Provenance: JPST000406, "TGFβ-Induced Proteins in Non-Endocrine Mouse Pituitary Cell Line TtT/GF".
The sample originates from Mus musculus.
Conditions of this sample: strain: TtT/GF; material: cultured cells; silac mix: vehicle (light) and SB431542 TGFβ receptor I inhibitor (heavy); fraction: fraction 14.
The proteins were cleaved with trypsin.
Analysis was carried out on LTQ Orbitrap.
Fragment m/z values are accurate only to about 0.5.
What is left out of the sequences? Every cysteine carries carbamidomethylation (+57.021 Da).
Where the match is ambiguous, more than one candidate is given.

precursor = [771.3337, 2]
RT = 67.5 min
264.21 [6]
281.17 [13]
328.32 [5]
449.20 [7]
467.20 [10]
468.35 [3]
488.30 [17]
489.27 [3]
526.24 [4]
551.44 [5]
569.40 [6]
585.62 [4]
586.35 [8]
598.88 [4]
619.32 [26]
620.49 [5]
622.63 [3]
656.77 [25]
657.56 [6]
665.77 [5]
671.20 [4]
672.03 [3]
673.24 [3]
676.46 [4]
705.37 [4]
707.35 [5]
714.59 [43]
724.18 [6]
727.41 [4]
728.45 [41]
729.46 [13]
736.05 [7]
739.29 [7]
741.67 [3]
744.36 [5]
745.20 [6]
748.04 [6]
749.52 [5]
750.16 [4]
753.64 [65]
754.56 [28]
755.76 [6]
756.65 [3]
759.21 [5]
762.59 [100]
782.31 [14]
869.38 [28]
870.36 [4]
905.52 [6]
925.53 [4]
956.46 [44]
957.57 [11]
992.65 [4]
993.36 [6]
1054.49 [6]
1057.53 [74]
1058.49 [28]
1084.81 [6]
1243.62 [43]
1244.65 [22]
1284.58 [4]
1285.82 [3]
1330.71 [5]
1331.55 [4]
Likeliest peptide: NPSWTSSYMCFR[+6.0201] (very strong)
Formula: C61[13C]6H94N18O20S2
Theoretical neutral mass: 1540.6534 Da
Mass error: -0.4 ppm
Matched intensity: 64%
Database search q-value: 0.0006
Protein's organism: Mus musculus
Neutral mass: 1540.653 Da
Labelled peaks:
mz,ion
328.32,y2
488.30,y3
619.32,y4
782.31,y5
869.38,y6
956.46,y7
1057.53,y8
1243.62,y9
1330.71,y10
714.59,y11(2+)
586.35,b5
1054.49,b9
656.77,y10-H2O(2+)
281.17,b3-H2O
467.20,b4-H2O
569.40,b5-NH3
905.52,b8-H2O
762.59,p-H2O(2+)
489.27,y3+i
620.49,y4+i
870.36,y6+i
957.57,y7+i
1058.49,y8+i
1244.65,y9+i
1331.55,y10+i